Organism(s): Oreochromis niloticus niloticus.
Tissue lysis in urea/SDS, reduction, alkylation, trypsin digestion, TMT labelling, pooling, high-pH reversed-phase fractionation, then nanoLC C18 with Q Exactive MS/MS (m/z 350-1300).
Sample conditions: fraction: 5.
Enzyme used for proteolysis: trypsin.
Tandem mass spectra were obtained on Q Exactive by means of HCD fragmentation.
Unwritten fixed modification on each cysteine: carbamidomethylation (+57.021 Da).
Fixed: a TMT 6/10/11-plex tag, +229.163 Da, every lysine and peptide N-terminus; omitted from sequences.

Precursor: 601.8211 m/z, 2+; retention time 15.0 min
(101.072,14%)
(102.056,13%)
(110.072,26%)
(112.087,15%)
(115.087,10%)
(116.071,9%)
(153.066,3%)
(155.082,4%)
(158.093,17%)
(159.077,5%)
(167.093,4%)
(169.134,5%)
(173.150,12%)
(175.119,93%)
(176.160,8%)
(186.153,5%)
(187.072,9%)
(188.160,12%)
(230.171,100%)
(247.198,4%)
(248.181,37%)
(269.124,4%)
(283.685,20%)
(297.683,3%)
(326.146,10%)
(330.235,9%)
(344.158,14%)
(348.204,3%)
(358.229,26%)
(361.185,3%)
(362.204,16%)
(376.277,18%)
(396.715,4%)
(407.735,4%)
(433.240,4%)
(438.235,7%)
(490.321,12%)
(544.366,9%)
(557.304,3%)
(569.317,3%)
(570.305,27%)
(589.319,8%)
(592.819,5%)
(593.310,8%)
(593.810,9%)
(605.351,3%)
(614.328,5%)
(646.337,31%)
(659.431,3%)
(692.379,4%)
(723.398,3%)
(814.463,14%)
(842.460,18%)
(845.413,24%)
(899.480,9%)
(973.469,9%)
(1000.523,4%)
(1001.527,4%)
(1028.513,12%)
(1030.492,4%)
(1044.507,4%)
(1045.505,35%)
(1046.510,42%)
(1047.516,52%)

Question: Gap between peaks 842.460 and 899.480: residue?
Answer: Peak-to-peak difference 57.020; matches glycine (G), residue mass 57.021.

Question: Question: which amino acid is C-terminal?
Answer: The residue is arginine (R).

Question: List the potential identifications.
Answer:
1) QGSSGPVGER - secure, 99%

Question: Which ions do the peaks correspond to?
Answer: y(1)+ = 175.119; y(3)+ = 361.185; y(5)+ = 557.304; y(6)+ = 614.328; y(9)+ = 845.413; b(1)+ = 358.229; b(4)+ = 589.319; b(5)+ = 646.337; b(7)+ = 842.460; b(8)+ = 899.480; y(1)-NH3+ = 158.093; y(3)-NH3+ = 344.158; a(1)+ = 330.235; a(7)+ = 814.463; p-H2O++ = 592.819; p-NH3++ = 593.310; imm Q = 101.072; imm E = 102.056; imm R-NH3 = 112.087; whole tag = 230.171; p-NH3++ iso1 = 593.810

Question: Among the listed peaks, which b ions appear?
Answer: b1, b4, b5, b7 and b8.

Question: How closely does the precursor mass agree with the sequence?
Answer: Error in ppm: +1.9 (calculated m/z 601.8200).

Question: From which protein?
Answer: Collagen type I alpha 3 (COL1A3, G9M6I7), residues 965 to 974; the same sequence is also encoded elsewhere (other genes: 1).

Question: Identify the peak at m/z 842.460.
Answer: Ion: b(7)+. m/z: 842.460. Corresponds to the first 7 residues (QGSSGPV), charge 1+.